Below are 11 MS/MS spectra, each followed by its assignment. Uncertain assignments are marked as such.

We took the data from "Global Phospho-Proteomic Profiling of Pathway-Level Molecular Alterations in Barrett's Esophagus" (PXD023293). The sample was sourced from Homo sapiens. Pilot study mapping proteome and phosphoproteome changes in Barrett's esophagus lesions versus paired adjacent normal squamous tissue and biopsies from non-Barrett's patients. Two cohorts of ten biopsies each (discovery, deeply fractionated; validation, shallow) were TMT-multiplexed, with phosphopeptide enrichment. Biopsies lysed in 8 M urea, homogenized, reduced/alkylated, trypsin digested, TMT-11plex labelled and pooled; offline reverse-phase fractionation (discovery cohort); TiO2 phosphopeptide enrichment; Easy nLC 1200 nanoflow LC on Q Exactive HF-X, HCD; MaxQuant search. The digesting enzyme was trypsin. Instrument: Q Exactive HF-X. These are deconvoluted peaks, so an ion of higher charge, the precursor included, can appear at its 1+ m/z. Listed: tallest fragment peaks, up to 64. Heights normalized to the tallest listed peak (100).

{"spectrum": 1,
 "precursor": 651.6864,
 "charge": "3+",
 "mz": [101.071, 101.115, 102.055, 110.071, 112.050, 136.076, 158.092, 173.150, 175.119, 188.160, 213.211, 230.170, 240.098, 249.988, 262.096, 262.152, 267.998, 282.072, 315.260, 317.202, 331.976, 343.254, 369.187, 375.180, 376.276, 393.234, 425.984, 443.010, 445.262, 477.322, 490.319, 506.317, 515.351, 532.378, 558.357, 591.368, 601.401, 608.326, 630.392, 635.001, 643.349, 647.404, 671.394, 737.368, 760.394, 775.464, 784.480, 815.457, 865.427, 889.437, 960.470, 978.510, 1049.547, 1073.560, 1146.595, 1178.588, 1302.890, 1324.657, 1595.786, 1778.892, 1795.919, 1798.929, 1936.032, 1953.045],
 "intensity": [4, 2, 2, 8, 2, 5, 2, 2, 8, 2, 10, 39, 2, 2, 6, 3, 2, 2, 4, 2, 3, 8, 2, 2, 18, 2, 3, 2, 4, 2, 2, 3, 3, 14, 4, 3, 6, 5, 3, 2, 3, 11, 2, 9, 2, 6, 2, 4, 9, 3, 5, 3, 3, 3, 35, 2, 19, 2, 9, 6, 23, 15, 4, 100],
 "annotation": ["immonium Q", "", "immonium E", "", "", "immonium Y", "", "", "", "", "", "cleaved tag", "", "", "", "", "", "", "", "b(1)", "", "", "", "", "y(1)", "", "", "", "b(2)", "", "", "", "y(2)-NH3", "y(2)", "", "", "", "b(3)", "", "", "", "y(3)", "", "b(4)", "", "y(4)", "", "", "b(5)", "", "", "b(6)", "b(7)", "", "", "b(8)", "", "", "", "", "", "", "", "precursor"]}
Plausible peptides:
- (+229.16)-SQYEQLAEQN(+0.98)RK(+229.16) (prob. 0.99)
Mods: a TMT 6/10/11-plex tag on the N-terminus, deamidation on N10 and a TMT 6/10/11-plex tag on K12
Monoisotopic mass: 1952.0369 Da
Error: +0.2 ppm
Bond coverage: 11 of 11
Source protein: Keratin, type I cytoskeletal 10 (KRT10, P13645)
Species: Homo sapiens
Order not shown by the fragments: none

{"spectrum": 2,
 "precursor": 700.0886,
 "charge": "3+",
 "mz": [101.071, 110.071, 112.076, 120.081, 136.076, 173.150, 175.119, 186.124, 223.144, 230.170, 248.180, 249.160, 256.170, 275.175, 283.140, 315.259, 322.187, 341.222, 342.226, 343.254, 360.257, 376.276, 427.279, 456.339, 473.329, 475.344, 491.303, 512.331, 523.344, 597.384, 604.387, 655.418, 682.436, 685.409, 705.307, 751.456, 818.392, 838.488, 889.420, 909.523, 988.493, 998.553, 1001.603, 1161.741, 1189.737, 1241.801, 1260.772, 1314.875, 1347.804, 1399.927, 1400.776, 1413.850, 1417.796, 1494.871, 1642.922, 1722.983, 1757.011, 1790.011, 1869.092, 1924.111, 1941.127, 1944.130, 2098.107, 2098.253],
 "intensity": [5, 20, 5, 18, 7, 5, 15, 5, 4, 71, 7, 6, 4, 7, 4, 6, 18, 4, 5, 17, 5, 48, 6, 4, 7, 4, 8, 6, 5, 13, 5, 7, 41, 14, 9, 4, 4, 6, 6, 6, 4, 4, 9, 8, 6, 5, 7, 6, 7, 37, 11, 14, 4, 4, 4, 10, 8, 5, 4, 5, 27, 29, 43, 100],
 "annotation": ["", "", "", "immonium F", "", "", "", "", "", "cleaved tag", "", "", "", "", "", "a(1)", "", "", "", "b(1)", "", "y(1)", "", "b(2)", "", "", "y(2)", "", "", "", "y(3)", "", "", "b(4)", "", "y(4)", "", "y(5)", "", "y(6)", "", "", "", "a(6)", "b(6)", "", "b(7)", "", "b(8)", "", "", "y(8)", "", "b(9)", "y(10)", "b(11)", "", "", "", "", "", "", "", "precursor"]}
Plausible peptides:
- (+229.16)-LLNN(+0.98)K(+229.16)FASFIDK(+229.16) (prob. 0.80)
- (+229.16)-LLN(+0.98)NK(+229.16)FASFIDK(+229.16) (prob. 0.20)
Source protein: Keratin, type II cytoskeletal 4 (KRT4, P19013)
Species: Homo sapiens

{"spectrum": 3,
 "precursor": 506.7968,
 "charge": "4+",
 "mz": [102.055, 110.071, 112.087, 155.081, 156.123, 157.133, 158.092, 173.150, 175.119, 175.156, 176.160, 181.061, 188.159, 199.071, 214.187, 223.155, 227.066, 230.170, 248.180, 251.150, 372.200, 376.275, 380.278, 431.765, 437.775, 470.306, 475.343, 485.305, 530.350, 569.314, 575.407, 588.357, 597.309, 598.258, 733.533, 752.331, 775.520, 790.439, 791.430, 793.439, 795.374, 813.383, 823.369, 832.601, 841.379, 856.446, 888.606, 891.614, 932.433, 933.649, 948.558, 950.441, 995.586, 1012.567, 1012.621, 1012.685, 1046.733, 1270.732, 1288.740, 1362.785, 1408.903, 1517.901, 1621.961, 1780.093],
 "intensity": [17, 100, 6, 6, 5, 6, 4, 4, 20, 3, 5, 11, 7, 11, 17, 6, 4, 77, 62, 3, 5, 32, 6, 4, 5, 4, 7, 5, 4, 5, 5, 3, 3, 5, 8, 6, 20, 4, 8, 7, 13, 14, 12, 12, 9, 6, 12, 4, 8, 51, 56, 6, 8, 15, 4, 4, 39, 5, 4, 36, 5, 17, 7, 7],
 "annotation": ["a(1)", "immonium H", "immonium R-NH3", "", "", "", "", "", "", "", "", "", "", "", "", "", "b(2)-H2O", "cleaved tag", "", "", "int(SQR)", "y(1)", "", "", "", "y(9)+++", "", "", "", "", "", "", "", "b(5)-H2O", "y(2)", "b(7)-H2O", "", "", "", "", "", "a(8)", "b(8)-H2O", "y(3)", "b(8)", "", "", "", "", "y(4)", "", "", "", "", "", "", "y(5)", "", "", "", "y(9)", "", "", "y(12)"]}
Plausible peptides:
- EDSQRPGAHLTVK(+229.16)K(+229.16) (prob. 0.99)
Mods: a TMT 6/10/11-plex tag on K13 and a TMT 6/10/11-plex tag on K14
Monoisotopic mass: 2023.1580 Da
Error: +0.0 ppm
Bond coverage: 8 of 13
Order not shown by the fragments: E1-D2, S3-R5, P6-A8

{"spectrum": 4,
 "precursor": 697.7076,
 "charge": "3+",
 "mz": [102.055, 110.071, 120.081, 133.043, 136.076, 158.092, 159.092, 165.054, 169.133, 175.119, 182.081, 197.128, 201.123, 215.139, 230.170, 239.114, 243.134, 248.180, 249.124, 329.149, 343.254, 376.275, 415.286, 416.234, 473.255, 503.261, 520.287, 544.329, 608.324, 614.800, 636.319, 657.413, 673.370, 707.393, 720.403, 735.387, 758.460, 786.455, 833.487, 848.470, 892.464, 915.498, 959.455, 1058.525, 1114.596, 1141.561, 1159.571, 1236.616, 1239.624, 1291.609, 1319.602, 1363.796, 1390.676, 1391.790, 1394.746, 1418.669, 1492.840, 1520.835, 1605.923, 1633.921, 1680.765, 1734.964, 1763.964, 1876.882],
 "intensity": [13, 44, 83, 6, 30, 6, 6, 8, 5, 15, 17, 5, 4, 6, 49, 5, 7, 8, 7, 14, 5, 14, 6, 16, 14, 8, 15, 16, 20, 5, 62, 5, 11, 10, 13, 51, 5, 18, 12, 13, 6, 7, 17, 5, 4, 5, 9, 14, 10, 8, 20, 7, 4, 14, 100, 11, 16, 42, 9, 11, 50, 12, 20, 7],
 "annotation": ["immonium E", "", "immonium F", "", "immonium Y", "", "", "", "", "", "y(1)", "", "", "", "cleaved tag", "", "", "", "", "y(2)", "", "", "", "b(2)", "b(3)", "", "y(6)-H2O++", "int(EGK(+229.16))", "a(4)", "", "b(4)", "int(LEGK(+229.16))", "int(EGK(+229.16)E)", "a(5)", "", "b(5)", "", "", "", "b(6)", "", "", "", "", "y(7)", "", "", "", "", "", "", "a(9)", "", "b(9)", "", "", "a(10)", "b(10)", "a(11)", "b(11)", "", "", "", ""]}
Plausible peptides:
- (+229.16)-ADGYVLEGK(+229.16)ELEFY (prob. 0.99)
Mods: a TMT 6/10/11-plex tag on the N-terminus and a TMT 6/10/11-plex tag on K9
Monoisotopic mass: 2090.0978 Da
Error: +1.5 ppm
Bond coverage: 11 of 13
Source protein: Small ribosomal subunit protein eS8 (RPS8, P62241)
Species: Homo sapiens
Order not shown by the fragments: A1-D2, G8-K9

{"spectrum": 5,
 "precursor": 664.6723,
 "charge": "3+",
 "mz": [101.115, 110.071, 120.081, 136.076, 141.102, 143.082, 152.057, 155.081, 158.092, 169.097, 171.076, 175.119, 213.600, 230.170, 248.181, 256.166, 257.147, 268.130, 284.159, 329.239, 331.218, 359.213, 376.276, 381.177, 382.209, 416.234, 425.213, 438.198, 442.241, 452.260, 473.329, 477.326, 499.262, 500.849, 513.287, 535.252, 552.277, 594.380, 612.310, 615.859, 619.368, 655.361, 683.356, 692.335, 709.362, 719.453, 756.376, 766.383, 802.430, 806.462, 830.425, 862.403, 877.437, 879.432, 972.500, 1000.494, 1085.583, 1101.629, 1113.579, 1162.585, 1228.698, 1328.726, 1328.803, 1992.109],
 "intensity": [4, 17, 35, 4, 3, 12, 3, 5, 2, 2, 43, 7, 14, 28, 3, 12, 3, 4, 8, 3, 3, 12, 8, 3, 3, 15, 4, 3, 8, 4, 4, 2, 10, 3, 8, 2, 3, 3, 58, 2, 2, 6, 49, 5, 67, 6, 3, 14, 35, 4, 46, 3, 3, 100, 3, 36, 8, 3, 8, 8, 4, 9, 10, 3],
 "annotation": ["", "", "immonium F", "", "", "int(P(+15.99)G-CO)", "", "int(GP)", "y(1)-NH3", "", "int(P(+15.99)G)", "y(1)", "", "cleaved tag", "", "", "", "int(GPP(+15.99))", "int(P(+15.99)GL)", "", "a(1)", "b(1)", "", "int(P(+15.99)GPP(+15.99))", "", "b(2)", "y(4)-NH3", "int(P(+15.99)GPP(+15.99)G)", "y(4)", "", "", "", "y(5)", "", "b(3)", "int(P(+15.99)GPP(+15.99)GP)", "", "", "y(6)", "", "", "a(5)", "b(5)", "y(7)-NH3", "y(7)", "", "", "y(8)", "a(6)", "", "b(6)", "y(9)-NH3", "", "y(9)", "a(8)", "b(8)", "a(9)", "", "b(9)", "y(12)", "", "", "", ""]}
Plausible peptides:
- (+229.16)-EGPP(+15.99)GFP(+15.99)GLP(+15.99)GPP(+15.99)GPP(+15.99)GR (prob. 0.70)

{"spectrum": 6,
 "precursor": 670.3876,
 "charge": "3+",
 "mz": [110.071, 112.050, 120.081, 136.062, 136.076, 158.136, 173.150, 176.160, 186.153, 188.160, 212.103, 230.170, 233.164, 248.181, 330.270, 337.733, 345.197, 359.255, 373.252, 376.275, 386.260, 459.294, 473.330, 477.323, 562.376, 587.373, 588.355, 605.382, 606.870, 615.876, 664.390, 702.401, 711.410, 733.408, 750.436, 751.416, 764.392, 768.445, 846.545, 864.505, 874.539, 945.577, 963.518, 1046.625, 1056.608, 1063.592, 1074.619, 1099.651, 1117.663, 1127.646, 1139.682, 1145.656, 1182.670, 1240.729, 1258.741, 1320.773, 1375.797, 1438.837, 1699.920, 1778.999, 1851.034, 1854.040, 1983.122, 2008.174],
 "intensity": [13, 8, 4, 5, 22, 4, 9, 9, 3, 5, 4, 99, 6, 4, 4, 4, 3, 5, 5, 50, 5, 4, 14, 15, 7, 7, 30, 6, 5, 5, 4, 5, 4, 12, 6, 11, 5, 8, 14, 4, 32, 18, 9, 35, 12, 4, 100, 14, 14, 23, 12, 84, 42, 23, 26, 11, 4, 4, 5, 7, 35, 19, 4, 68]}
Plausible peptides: no reliable match

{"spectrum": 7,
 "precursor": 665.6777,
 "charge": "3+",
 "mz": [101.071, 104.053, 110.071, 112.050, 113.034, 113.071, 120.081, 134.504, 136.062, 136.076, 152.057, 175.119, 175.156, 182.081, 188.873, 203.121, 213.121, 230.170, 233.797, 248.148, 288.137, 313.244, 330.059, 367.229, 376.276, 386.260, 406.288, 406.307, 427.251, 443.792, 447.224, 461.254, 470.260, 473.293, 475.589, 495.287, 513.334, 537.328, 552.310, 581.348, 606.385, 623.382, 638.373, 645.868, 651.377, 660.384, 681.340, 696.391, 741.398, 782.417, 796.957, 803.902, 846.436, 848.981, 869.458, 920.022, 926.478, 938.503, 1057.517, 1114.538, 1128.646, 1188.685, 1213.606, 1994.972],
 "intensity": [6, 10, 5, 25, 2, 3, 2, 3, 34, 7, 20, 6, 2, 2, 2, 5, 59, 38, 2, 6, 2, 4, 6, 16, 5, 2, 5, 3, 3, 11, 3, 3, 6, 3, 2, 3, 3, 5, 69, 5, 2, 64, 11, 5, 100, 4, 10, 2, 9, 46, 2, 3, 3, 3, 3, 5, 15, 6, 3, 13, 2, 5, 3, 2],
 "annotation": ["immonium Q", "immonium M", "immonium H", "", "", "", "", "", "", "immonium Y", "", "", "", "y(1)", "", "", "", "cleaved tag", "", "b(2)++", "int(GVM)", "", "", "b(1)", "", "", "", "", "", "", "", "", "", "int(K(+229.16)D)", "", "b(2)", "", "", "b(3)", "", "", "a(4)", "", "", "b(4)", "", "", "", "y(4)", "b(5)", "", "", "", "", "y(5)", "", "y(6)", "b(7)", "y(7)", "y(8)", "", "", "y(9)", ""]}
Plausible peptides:
- (+229.16)-HQGVMVGMGQK(+229.16)DSY (prob. 0.99)
Mods: a TMT 6/10/11-plex tag on the N-terminus and a TMT 6/10/11-plex tag on K11
Monoisotopic mass: 1994.0119 Da
Error: -0.3 ppm
Bond coverage: 11 of 13
Order not shown by the fragments: K11-S13

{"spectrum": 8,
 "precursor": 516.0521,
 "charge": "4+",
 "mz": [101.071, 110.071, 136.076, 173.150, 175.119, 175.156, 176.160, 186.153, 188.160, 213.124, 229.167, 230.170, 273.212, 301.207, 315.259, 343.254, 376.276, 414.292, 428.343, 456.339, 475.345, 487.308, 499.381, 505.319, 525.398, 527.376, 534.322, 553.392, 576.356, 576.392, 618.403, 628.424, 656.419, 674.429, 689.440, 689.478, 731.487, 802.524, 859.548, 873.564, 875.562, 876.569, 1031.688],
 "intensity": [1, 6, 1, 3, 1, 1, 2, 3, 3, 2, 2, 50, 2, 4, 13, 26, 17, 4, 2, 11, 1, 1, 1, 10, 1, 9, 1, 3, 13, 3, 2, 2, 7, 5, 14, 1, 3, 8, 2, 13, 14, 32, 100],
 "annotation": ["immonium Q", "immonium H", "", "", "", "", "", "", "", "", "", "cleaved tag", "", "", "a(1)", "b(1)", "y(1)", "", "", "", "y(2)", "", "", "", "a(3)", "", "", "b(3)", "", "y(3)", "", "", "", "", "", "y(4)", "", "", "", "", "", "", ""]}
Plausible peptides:
- (+229.16)-LPLADQGSSHHITVK(+229.16) (prob. 0.90)
Mods: a TMT 6/10/11-plex tag on the N-terminus and a TMT 6/10/11-plex tag on K15
Monoisotopic mass: 2060.1784 Da
Error: +0.4 ppm
Bond coverage: 6 of 14
Source protein: Desmoplakin (DSP, P15924)
Species: Homo sapiens
Order not shown by the fragments: P2-L3, A4-H11

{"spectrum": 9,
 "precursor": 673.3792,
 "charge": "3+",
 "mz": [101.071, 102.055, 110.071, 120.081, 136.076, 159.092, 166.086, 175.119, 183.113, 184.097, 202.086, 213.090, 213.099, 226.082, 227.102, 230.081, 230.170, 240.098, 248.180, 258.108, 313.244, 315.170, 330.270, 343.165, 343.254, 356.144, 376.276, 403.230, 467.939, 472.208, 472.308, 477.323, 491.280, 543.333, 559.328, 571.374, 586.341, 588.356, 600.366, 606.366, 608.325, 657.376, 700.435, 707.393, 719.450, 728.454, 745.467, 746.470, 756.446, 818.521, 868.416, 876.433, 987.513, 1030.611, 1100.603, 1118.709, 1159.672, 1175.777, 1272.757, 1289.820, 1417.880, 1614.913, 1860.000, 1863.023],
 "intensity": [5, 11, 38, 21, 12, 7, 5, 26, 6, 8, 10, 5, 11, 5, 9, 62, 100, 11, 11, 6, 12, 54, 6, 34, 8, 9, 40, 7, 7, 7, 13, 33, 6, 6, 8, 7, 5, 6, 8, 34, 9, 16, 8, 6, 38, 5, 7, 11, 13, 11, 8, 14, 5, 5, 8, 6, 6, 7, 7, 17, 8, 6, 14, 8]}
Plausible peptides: unidentified

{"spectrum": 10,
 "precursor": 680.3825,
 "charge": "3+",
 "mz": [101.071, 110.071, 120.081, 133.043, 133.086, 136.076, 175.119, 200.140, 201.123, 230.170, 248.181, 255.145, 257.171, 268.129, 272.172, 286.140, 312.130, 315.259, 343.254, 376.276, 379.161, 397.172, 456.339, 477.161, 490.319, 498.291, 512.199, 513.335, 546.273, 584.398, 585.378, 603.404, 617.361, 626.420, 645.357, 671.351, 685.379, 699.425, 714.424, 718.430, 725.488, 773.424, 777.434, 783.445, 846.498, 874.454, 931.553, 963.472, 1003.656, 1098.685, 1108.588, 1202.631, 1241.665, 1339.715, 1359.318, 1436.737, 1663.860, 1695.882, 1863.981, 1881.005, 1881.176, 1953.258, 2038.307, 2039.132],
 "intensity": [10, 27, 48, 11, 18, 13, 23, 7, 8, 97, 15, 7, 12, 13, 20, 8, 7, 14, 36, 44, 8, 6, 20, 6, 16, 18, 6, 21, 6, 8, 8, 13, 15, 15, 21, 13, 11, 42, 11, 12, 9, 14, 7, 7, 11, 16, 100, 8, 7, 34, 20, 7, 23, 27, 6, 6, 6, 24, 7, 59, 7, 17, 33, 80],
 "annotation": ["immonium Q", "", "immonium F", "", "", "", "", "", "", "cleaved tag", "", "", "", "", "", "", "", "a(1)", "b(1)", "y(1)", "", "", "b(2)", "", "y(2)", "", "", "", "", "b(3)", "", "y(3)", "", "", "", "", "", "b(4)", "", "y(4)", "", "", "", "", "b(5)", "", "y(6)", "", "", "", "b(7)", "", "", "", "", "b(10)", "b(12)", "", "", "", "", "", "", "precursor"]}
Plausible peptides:
- (+229.16)-LLQDFFN(+0.98)GRDLNK(+229.16) (prob. 0.99)
Mods: a TMT 6/10/11-plex tag on the N-terminus, deamidation on N7 and a TMT 6/10/11-plex tag on K13
Monoisotopic mass: 2038.1253 Da
Error: +0.2 ppm
Bond coverage: 10 of 12
Source protein: Heat shock 70 kDa protein 1A (HSPA1A, P0DMV8)
Species: Homo sapiens
Order not shown by the fragments: F6-N7, G8-R9

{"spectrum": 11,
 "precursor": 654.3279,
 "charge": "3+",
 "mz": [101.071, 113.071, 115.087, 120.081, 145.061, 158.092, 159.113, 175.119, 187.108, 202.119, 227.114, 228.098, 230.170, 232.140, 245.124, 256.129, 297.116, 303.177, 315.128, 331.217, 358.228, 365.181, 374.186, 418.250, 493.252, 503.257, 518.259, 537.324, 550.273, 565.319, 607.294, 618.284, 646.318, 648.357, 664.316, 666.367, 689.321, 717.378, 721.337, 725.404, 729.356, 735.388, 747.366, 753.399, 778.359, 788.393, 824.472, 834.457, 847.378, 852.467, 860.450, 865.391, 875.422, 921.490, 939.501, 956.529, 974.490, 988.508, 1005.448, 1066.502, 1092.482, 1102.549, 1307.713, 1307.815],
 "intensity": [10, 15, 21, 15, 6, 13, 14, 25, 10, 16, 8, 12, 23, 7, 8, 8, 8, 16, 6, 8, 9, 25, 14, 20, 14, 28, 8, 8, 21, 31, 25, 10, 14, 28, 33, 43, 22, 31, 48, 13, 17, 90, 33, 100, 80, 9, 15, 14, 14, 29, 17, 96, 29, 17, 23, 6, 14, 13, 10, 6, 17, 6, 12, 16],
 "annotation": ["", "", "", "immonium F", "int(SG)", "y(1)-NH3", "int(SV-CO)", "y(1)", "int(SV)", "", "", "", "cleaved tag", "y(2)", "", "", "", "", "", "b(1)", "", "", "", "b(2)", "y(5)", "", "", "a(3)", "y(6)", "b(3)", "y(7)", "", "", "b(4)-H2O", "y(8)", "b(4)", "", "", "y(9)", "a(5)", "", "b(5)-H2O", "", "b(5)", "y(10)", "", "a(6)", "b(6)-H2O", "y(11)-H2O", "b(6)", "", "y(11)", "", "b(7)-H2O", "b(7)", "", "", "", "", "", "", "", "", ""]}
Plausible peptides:
- (+229.16)-TSFTSVSRSGGGGGGGFGR at M+1 (prob. 0.90)
Mods: a TMT 6/10/11-plex tag on the N-terminus
Monoisotopic mass: 1958.9761 Da
Bond coverage: 16 of 18
Source protein: Keratin, type II cytoskeletal 5 (KRT5, P13647)
Species: Homo sapiens
Order not shown by the fragments: G15-F17